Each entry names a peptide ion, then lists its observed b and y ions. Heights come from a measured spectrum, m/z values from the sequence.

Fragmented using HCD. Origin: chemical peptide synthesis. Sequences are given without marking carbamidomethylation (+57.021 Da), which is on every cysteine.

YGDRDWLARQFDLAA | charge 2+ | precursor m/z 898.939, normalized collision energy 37
161.092 ... 9 <y2>
221.092 ... 5 <b2>
336.119 ... 5 <b3>
453.709 ... 2 <b7²⁺>
489.227 ... 2 <b8²⁺>
492.220 ... 7 <b4>
536.271 ... 1 <y5>
567.278 ... 14 <b9²⁺>
607.247 ... 31 <b5>
631.307 ... 5 <b10²⁺>
704.841 ... 4 <b11²⁺>
731.383 ... 31 <y12²⁺>
762.355 ... 100 <b12²⁺>
788.897 ... 3 <y13²⁺>
793.326 ... 8 <b6>
817.408 ... 2 <y14²⁺>
818.897 ... 5 <b13²⁺>
820.431 ... 5 <y7>
854.416 ... 2 <b14²⁺>
891.468 ... 8 <y8>
906.410 ... 16 <b7>
977.448 ... 13 <b8>
1004.552 ... 6 <y9>
1133.549 ... 2 <b9>
1190.632 ... 20 <y10>
1305.659 ... 8 <y11>

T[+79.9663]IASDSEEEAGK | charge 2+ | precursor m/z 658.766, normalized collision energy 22
147.113 ... 2 <y1>
204.134 ... 11 <y2>
275.171 ... 7 <y3>
295.105 ... 19 <b2>
366.142 ... 13 <b3>
404.214 ... 5 <y4>
511.717 ... 11 <y10²⁺>
533.257 ... 6 <y5>
568.259 ... 10 <y11²⁺>
662.299 ... 7 <y6>
749.331 ... 21 <y7>
864.358 ... 17 <y8>
951.390 ... 56 <y9>
1022.427 ... 100 <y10>
1135.511 ... 17 <y11>

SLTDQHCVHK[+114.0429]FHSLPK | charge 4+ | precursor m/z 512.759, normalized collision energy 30
147.113 ... 11 <y1>
201.123 ... 22 <b2>
244.166 ... 51 <y2>
302.171 ... 1 <b3>
357.250 ... 3 <y3>
444.282 ... 4 <y4>
456.240 ... 2 <y10³⁺>
485.777 ... 3 <y7²⁺>
501.926 ... 6 <y11³⁺>
535.584 ... 2 <b12³⁺>
544.612 ... 5 <y12³⁺>
554.307 ... 6 <y8²⁺>
581.341 ... 3 <y5>
582.955 ... 21 <y13³⁺>
602.290 ... 3 <b14³⁺>
603.841 ... 3 <y9²⁺>
616.637 ... 100 <y14³⁺>
654.332 ... 4 <y15³⁺>
683.856 ... 12 <y10²⁺>
728.409 ... 5 <y6>
752.385 ... 17 <y11²⁺>
802.873 ... 20 <b12²⁺>
816.415 ... 3 <y12²⁺>
873.928 ... 3 <y13²⁺>
970.547 ... 2 <y7>

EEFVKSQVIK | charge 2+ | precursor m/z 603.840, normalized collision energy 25
147.113 ... 47 <y1>
259.092 ... 37 <b2>
260.197 ... 26 <y2>
351.729 ... 3 <y6²⁺>
359.265 ... 6 <y3>
401.263 ... 2 <y7²⁺>
406.161 ... 37 <b3>
424.711 ... 4 <b7²⁺>
474.245 ... 7 <b8²⁺>
474.797 ... 100 <y8²⁺>
487.324 ... 5 <y4>
505.229 ... 14 <b4>
539.319 ... 43 <y9²⁺>
574.356 ... 51 <y5>
702.451 ... 75 <y6>
720.356 ... 2 <b6>
801.519 ... 43 <y7>
848.415 ... 7 <b7>
947.483 ... 34 <b8>
948.588 ... 37 <y8>
1060.567 ... 26 <b9>

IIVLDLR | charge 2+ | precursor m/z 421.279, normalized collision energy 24
175.119 ... 2 <y1>
227.175 ... 30 <b2>
288.203 ... 26 <y2>
308.195 ... 2 <y5²⁺>
326.244 ... 4 <b3>
403.230 ... 6 <y3>
516.314 ... 17 <y4>
615.382 ... 100 <y5>
728.466 ... 12 <y6>

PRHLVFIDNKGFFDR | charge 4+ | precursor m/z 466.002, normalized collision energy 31
175.119 ... 39 <y1>
196.114 ... 10 <b3²⁺>
252.656 ... 38 <b4²⁺>
254.161 ... 20 <b2>
290.146 ... 8 <y2>
292.645 ... 1 <y4²⁺>
302.190 ... 31 <b5²⁺>
371.189 ... 2 <y9³⁺>
375.724 ... 17 <b6²⁺>
385.203 ... 10 <y6²⁺>
391.220 ... 95 <b3>
432.266 ... 4 <b7²⁺>
437.214 ... 28 <y3>
442.225 ... 31 <y7²⁺>
489.780 ... 15 <b8²⁺>
499.738 ... 37 <y8²⁺>
504.304 ... 80 <b4>
546.801 ... 2 <b9²⁺>
556.280 ... 35 <y9²⁺>
584.283 ... 25 <y4>
603.373 ... 41 <b5>
629.814 ... 67 <y10²⁺>
641.304 ... 100 <y5>
679.349 ... 9 <y11²⁺>
750.441 ... 15 <b6>
769.399 ... 8 <y6>
863.525 ... 1 <b7>
883.442 ... 8 <y7>
978.552 ... 2 <b8>
998.469 ... 19 <y8>
1111.553 ... 2 <y9>

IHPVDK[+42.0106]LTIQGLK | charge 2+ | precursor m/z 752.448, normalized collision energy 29
147.113 ... 4 <y1>
251.150 ... 64 <b2>
317.218 ... 3 <y3>
445.277 ... 3 <y4>
558.361 ... 2 <y5>
562.298 ... 1 <b5>
627.377 ... 33 <y11²⁺>
659.409 ... 4 <y6>
695.906 ... 15 <y12²⁺>
772.493 ... 1 <y7>
942.598 ... 5 <y8>
1057.625 ... 8 <y9>
1156.694 ... 4 <y10>
1253.746 ... 100 <y11>

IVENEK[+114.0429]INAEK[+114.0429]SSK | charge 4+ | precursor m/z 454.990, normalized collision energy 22
147.113 ... 5 <y1>
213.160 ... 40 <b2>
234.145 ... 6 <y2>
282.161 ... 6 <y4²⁺>
321.177 ... 20 <y3>
342.202 ... 5 <b3>
346.682 ... 4 <y5²⁺>
382.201 ... 10 <y6²⁺>
411.558 ... 2 <y9³⁺>
414.217 ... 9 <b6²⁺>
439.222 ... 31 <y7²⁺>
454.572 ... 18 <y10³⁺>
456.245 ... 6 <b4>
492.586 ... 5 <y11³⁺>
495.764 ... 35 <y8²⁺>
499.595 ... 4 <b11³⁺>
527.780 ... 5 <b8²⁺>
535.601 ... 50 <y12³⁺>
557.616 ... 4 <b13³⁺>
563.315 ... 49 <y4>
568.623 ... 100 <y13³⁺>
585.288 ... 7 <b5>
616.833 ... 16 <y9²⁺>
627.820 ... 2 <b10²⁺>
681.355 ... 9 <y10²⁺>
692.357 ... 21 <y5>
738.376 ... 27 <y11²⁺>
763.394 ... 19 <y6>
802.897 ... 8 <y12²⁺>
827.426 ... 8 <b6>
877.437 ... 12 <y7>

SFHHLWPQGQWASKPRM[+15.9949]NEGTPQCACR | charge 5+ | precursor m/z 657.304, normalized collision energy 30
175.119 ... 8 <y1>
235.108 ... 3 <b2>
283.612 ... 3 <y4²⁺>
311.658 ... 1 <b5²⁺>
335.150 ... 10 <y2>
347.642 ... 1 <y5²⁺>
372.167 ... 22 <b3>
396.168 ... 82 <y6²⁺>
404.698 ... 38 <b6²⁺>
406.187 ... 36 <y3>
453.224 ... 9 <b7²⁺>
509.226 ... 31 <b4>
517.254 ... 8 <b8²⁺>
545.765 ... 2 <b9²⁺>
566.217 ... 100 <y4>
609.794 ... 10 <b10²⁺>
622.310 ... 58 <b5>
688.977 ... 2 <y17³⁺>
694.276 ... 29 <y5>
702.833 ... 6 <b11²⁺>
738.352 ... 7 <b12²⁺>
750.670 ... 7 <y19³⁺>
781.868 ... 2 <b13²⁺>
791.329 ... 60 <y6>
793.356 ... 13 <y20³⁺>
796.840 ... 12 <y13²⁺>
808.389 ... 54 <b6>
825.707 ... 44 <y21³⁺>
831.394 ... 10 <b21³⁺>
904.403 ... 10 <y15²⁺>
906.431 ... 6 <b23³⁺>
939.922 ... 5 <y16²⁺>
949.398 ... 4 <y8>
1032.962 ... 5 <y17²⁺>
1125.502 ... 4 <y19²⁺>
1218.580 ... 6 <b10>